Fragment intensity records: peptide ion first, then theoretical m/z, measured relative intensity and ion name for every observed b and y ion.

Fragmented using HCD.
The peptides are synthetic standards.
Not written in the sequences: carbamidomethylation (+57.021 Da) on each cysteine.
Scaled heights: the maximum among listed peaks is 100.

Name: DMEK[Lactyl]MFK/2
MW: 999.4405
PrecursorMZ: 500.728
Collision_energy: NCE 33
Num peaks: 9
147.113 81 y1
247.075 15 b2
294.181 49 y2
376.117 4 b3
425.222 36 y3
576.233 5 b4
625.338 54 y4
754.380 100 y5
885.421 4 y6

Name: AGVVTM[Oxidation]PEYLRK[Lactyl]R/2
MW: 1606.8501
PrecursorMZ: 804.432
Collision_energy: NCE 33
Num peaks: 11
129.066 3 b2
175.119 73 y1
228.134 21 b3
428.250 15 b5
575.286 27 b6
617.318 7 b11^2
641.335 5 y9^2
672.339 100 b7
801.381 8 b8
807.484 6 y5
964.444 9 b9

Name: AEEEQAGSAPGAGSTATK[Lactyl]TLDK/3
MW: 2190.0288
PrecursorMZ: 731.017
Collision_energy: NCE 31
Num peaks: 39
147.113 26 y1
201.087 46 b2
262.140 27 y2
330.130 26 b3
338.697 1 y5^2
375.224 16 y3
389.221 7 y6^2
424.740 3 y7^2
459.172 14 b4
475.264 3 y8^2
476.271 29 y4
518.780 2 y9^2
547.290 1 y10^2
587.231 20 b5
611.320 3 y12^2
658.268 21 b6
659.846 100 y13^2
676.388 20 y5
695.365 18 y14^2
715.289 7 b7
777.435 62 y6
802.321 11 b8
802.910 1 y17^2
848.472 38 y7
873.358 23 b9
949.520 23 y8
1027.433 6 b11
1036.552 20 y9
1093.573 34 y10
1098.470 3 b12
1155.491 2 b13
1164.611 6 y11
1221.632 16 y12
1242.523 1 b14
1318.685 24 y13
1389.722 1 y14
1414.608 1 b16
1533.776 1 y16
1604.813 1 y17

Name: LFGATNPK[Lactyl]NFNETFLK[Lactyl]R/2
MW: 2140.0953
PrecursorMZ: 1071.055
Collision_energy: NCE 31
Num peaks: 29
175.119 34 y1
261.160 12 b2
318.181 31 b3
375.235 21 y2
389.218 11 b4
488.319 19 y3
490.266 3 b5
508.264 2 b9^2
604.309 20 b6
635.388 13 y4
720.878 1 y10^2
736.435 25 y5
769.404 43 y11^2
826.426 4 y12^2
865.478 16 y6
901.478 7 b8
940.979 3 y15^2
979.521 23 y7
1014.513 2 y16^2
1015.521 2 b9
1126.589 35 y8
1240.632 47 y9
1276.632 1 b11
1440.748 7 y10
1506.722 1 b13
1537.801 100 y11
1651.844 12 y12
1752.891 5 y13
1880.950 1 y15

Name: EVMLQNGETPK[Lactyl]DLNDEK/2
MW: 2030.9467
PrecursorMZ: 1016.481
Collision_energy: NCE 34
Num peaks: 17
147.113 8 y1
229.118 68 b2
276.155 16 y2
360.159 50 b3
391.182 9 y3
473.243 10 b4
505.225 22 y4
618.309 29 y5
733.336 35 y6
902.425 7 y15^2
933.452 8 y7
1030.505 100 y8
1131.553 41 y9
1299.625 7 b11
1317.617 27 y11
1414.652 11 b12
1431.660 35 y12

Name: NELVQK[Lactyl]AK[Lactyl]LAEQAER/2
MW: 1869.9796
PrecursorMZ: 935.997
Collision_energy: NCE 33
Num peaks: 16
175.119 37 y1
244.093 84 b2
304.162 9 y2
357.177 100 b3
375.199 8 y3
456.245 20 b4
503.257 21 y4
632.300 24 y5
703.337 52 y6
784.420 8 b6
816.421 50 y7
1016.537 55 y8
1087.574 99 y9
1287.690 66 y10
1415.749 78 y11
1514.817 34 y12

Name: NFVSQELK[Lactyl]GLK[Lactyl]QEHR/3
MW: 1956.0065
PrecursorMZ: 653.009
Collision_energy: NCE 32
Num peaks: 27
175.119 68 y1
262.119 77 b2
312.178 16 y2
361.187 44 b3
441.220 25 y3
441.743 6 y6^2
448.219 5 b4
538.275 40 b9^2
569.279 30 y4
570.312 14 y8^2
576.278 5 b5
626.854 13 y9^2
691.375 15 y10^2
705.320 10 b6
755.405 2 y11^2
758.904 6 b12^2
769.395 57 y5
798.921 64 y12^2
818.404 4 b7
848.455 29 y13^2
882.479 31 y6
891.955 2 b14^2
939.501 100 y7
1075.542 4 b9
1139.617 25 y8
1252.701 27 y9
1381.743 14 y10

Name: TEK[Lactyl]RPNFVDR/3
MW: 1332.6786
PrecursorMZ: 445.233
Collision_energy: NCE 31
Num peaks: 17
175.119 100 y1
195.111 5 y3^2
231.098 21 b2
268.645 2 y4^2
290.146 3 y2
374.193 2 y6^2
389.214 8 y3
431.214 3 b3
452.243 7 y7^2
473.243 1 b7^2
536.283 3 y4
552.301 67 y8^2
587.315 2 b4
616.823 17 y9^2
747.378 8 y6
798.410 1 b6
945.479 1 b7

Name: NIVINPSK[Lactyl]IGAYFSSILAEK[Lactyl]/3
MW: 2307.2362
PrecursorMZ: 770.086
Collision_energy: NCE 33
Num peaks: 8
110.071 3 y1^2
228.134 1 b2
327.203 3 b3
440.287 4 b4
554.330 100 b5
554.822 9 b10^2
1108.636 44 b10
1200.615 7 y10

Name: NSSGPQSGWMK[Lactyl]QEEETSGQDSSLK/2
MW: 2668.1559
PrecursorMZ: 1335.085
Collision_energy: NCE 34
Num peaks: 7
434.261 63 y4
549.288 48 y5
677.346 45 y6
734.368 100 y7
922.448 75 y9
1051.490 63 y10
1180.533 83 y11